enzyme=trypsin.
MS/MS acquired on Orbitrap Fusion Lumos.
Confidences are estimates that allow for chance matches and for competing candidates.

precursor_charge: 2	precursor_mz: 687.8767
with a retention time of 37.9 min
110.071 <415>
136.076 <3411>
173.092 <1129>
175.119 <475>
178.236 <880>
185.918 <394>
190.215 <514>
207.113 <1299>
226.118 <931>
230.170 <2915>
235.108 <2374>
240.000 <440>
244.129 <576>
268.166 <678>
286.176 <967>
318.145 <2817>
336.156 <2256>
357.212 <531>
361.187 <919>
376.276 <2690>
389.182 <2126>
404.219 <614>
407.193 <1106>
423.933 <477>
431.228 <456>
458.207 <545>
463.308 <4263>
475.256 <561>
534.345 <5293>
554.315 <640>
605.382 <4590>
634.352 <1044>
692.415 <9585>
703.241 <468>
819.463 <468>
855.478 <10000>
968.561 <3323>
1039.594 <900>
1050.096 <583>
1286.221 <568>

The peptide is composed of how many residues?
The peptide has 11 residues.

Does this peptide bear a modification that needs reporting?
Yes, it carries a TMT 6/10/11-plex tag on K11.

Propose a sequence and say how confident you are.
YATALYSAASK[+229.1629] (99%)

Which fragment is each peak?
136.076 -> immonium Y; 173.092 -> internal-AT; 207.113 -> a(2); 226.118 -> internal-ATA-H2O; 230.170 -> cleaved tag; 235.108 -> b(2); 244.129 -> internal-ATA; 268.166 -> internal-TAL-H2O; 286.176 -> internal-TAL; 318.145 -> b(3)-H2O; 336.156 -> b(3); 357.212 -> internal-ATAL; 376.276 -> y(1); 389.182 -> b(4)-H2O; 407.193 -> b(4); 463.308 -> y(2); 534.345 -> y(3); 605.382 -> y(4); 692.415 -> y(5); 855.478 -> y(6); 968.561 -> y(7); 1039.594 -> y(8)